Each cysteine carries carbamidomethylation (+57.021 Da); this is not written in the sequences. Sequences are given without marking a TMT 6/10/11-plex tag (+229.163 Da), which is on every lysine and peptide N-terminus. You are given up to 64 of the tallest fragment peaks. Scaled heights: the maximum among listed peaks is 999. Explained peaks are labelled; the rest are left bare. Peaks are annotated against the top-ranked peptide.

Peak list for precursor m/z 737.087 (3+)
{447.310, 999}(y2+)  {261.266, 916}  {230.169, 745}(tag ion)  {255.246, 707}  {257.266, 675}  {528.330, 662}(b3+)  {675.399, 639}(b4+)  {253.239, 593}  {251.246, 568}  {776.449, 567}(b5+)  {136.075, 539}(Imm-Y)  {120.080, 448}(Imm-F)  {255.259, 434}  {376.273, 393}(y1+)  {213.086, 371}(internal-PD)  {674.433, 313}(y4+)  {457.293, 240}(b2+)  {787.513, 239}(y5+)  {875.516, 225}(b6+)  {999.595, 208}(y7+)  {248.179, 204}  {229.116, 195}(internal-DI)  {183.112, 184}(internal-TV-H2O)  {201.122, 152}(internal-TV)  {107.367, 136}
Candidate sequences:
- INAFTVTAYPDINIAK (near certain)
Mods: only the fixed ones
Molecular formula: C97[13C]8H167N21[15N]2O28
Theoretical neutral mass: 2208.2560 Da
Backbone bonds with an ion: 10 of 15
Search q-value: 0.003
Precursor neutral mass: 2208.239 Da
Termini: one end was not made by the enzyme

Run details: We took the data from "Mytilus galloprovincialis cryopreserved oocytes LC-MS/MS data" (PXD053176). The sample was obtained from Mytilus galloprovincialis. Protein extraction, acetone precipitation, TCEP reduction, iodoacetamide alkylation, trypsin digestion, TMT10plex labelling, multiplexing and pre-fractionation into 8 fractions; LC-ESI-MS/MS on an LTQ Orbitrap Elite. Sample conditions: material: oocytes; multiplexed conditions: seawater control, DMSO 1.5 M, ethylene glycol 1.5 M, each cryoprotectant with flash freezing or monitored slow freezing; fraction: 7. The sample was digested using trypsin. Spectra were acquired on LTQ Orbitrap Elite.